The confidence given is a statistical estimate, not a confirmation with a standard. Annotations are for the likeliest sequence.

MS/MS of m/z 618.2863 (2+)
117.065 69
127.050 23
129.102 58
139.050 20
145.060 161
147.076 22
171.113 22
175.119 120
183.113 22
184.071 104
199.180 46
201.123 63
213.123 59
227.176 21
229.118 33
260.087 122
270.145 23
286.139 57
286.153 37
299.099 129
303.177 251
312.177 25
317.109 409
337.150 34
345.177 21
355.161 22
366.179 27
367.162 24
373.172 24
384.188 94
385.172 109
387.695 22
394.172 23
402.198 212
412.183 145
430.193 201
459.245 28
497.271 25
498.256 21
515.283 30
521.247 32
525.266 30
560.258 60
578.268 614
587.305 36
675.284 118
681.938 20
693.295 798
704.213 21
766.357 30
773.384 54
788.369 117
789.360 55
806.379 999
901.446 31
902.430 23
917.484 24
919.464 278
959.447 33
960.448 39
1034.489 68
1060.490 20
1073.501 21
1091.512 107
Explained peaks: {"y1 +R": 175.119, "y2 +Q": 303.177, "y3 +W(+31.99)": 521.247, "y4 +G": 578.268, "y5 +D": 693.295, "y6 +I": 806.379, "y7 +I": 919.464, "y8 +D": 1034.489, "y9 +G": 1091.512, "b2 +GS": 145.060, "b4 +GD": 317.109, "b5 +I": 430.193, "y2-17": 286.153, "y4-18": 560.258, "y5-18": 675.284, "y6-18": 788.369, "y7-18": 901.446, "y7-17": 902.430, "y9-18": 1073.501, "b2-18": 127.050, "b3-18": 184.071, "b4-18": 299.099, "b5-18": 412.183, "b6-18": 525.266, "a2": 117.065, "a5": 402.198, "II-28 internal": 199.180, "DI-28 internal": 201.123, "II internal": 227.176, "DI internal": 229.118, "SGD internal": 260.087, "GDI internal": 286.139, "SGDI internal": 373.172}
ID: GSGDIIDGW(+31.99)QR, strong
Elemental formula: C51H78N16O20
Theoretical neutral mass: 1234.5578 Da
Error: +0.2 ppm
Backbone bonds with an ion: 9 of 10
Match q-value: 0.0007

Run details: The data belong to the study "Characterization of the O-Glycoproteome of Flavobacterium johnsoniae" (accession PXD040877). Biological source: Flavobacterium johnsoniae UW101. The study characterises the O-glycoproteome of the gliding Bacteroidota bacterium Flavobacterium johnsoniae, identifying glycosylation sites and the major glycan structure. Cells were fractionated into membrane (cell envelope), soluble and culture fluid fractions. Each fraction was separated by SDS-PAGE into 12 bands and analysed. enzyme=trypsin. The spectra were recorded on Orbitrap Fusion Lumos.